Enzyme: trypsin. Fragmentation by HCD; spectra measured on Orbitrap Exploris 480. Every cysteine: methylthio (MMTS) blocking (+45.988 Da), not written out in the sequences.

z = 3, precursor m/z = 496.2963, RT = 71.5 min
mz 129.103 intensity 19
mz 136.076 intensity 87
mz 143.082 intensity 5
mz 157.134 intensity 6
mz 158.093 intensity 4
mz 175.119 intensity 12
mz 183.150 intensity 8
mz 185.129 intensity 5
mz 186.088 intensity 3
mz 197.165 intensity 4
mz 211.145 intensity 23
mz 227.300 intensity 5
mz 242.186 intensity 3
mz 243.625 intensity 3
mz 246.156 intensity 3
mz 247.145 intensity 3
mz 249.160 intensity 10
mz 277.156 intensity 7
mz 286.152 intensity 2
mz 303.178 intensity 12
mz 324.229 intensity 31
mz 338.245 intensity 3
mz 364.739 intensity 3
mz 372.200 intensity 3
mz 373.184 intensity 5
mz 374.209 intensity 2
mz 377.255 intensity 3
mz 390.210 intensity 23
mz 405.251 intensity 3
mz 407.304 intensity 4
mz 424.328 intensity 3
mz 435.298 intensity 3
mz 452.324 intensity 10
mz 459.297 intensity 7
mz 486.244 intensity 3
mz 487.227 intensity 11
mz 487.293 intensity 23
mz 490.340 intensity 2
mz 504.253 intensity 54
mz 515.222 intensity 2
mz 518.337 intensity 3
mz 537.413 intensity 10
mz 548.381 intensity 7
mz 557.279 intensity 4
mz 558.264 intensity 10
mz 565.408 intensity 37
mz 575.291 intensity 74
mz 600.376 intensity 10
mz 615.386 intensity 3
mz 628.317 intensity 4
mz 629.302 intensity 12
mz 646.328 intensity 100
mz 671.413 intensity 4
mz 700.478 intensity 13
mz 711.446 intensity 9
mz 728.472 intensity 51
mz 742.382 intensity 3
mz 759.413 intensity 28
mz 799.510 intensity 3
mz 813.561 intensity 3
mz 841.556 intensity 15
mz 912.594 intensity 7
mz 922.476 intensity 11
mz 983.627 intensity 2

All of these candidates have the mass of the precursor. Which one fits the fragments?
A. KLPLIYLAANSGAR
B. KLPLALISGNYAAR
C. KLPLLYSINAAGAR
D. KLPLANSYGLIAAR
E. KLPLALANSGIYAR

Choice A (KLPLIYLAANSGAR).

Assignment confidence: near certain, 99%
Fragment ions:
- imm Y, 136.076
- internal AA, 143.082
- internal LA-CO, 157.134
- y1-NH3, 158.093
- y1, 175.119
- internal LP-CO, 183.150
- internal LA, 185.129
- internal AN, 186.088
- internal LP, 211.145
- b2, 242.186
- y5-H2O++, 243.625
- y2, 246.156
- internal IY-CO, 249.160
- internal IY, 277.156
- y3-NH3, 286.152
- y3, 303.178
- internal LPL, 324.229
- b6++, 364.739
- y4-H2O, 372.200
- y4-NH3, 373.184
- y4, 390.210
- a4, 424.328
- b4-NH3, 435.298
- b4, 452.324
- y5-H2O, 486.244
- y5-NH3, 487.227
- internal PLIY, 487.293
- y5, 504.253
- a5, 537.413
- b5-NH3, 548.381
- y6-H2O, 557.279
- y6-NH3, 558.264
- b5, 565.408
- y6, 575.291
- internal PLIYL, 600.376
- y7-H2O, 628.317
- y7-NH3, 629.302
- y7, 646.328
- internal PLIYLA, 671.413
- a6, 700.478
- b6-NH3, 711.446
- b6, 728.472
- y8-NH3, 742.382
- y8, 759.413
- a7, 813.561
- b7, 841.556
- b8, 912.594
- y9, 922.476
- b9, 983.627